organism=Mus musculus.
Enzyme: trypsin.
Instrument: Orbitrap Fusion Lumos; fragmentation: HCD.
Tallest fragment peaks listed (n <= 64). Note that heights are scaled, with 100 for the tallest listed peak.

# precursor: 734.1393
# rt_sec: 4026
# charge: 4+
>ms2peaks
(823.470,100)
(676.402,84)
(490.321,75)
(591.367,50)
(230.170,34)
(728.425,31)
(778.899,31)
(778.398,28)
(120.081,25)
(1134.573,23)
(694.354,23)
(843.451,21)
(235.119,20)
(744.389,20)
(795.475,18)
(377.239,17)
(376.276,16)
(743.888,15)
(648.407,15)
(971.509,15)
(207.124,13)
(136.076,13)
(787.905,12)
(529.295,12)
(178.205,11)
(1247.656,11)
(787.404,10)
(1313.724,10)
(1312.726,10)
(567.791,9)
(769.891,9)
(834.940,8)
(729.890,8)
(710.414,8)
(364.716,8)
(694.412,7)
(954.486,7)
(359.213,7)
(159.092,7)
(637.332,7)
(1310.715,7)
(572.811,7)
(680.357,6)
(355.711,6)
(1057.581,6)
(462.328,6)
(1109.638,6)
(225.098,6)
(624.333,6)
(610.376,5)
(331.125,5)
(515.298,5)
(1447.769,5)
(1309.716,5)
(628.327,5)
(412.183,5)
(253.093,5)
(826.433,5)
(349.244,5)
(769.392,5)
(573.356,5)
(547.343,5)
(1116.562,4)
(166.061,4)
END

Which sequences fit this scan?
(+229.16)-FLWFPHSENVSIIYQDHTNK(+229.16)
Match probability: 0.99
Other contenders: -

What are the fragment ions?
immonium F at 120.08 | immonium Y at 136.08 | immonium W at 159.09 | int PH-CO at 207.12 | int HS at 225.10 | intact tag at 230.17 | int PH at 235.12 | int DH at 253.09 | int SEN at 331.13 | a1 at 349.24 | y4-H2O(2+) at 355.71 | y4(2+) at 364.72 | y1 at 376.28 | b1 at 377.24 | a2 at 462.33 | b2 at 490.32 | b6(2+) at 529.30 | y7(2+) at 567.79 | b7(2+) at 572.81 | y3-H2O at 573.36 | y3 at 591.37 | y8(2+) at 624.33 | b8-H2O(2+) at 628.33 | b8(2+) at 637.33 | a3 at 648.41 | b3 at 676.40 | b9(2+) at 694.35 | y4-H2O at 710.41 | y4 at 728.43 | precursor-NH3(4+) at 729.89 | b10(2+) at 743.89 | b10(2+) isotope at 744.39 | b11-H2O(2+) at 778.40 | b11-H2O(2+) isotope at 778.90 | b11(2+) at 787.40 | b11(2+) isotope at 787.91 | a4 at 795.48 | b4 at 823.47 | y5-NH3 at 826.43 | b12-H2O(2+) at 834.94 | y5 at 843.45 | y6-NH3 at 954.49 | y6 at 971.51 | b6 at 1057.58 | y7-H2O at 1116.56 | y7 at 1134.57 | y8 at 1247.66 | y10 at 1447.77

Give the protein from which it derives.
L-gulonolactone oxidase (Gulo, P58710), residues 218 to 237.